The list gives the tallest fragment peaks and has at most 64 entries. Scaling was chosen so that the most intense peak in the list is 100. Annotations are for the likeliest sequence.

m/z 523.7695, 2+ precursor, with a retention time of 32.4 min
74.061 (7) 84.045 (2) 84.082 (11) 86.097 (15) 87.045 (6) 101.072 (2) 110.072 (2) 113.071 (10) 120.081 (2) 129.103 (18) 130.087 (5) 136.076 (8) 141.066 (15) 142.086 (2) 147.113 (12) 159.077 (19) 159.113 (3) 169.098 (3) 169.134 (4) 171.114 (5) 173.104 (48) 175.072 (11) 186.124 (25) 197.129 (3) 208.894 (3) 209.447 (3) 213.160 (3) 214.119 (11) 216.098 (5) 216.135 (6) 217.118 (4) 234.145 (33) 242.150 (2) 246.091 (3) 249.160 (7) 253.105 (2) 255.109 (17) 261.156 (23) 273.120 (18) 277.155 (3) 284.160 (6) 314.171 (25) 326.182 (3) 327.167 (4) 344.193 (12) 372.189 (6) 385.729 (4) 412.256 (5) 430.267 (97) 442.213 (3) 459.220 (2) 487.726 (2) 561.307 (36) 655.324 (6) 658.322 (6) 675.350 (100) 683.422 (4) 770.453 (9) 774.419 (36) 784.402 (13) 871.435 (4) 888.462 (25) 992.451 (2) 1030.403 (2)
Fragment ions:
ion	m/z
Imm-T	74.061
Imm-K-NH3	84.082
y1-H2O	129.103
y1-NH3	130.087
b2-H2O	141.066
y1	147.113
b2	159.077
int. PV-CO	169.134
int. NV-CO	186.124
int. PV	197.129
int. NV	214.119
int. TN	216.098
y2-H2O	216.135
y2-NH3	217.118
y2	234.145
int. NM	246.091
b3-H2O	255.109
b3	273.120
int. PVS	284.160
a4	344.193
b4	372.189
y4-H2O	412.256
y4	430.267
int. VNMP	442.213
y5	561.307
y6-NH3	658.322
y6	675.350
y7	774.419
y8-NH3	871.435
y8	888.462
ID: GTNVNMPVSK
Estimated confidence: confident, 99%
PTMs: none
Elemental formula: C43H75N13O15S
Mass error: +1.7 ppm
Intensity explained: 69%
Backbone bonds with an ion: 7 of 9
Species: Homo sapiens
Order not fixed by the main ion series: G1-T2, P7-V8

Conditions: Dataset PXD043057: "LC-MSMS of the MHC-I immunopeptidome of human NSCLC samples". The sample was sourced from Homo sapiens. Sample conditions: material: lung tumor tissue; clinical group: non-small cell lung carcinoma; extract: MHC class I immunoprecipitation (W6/32), eluted peptides. No protease was added before measurement. Measured on orbitrap.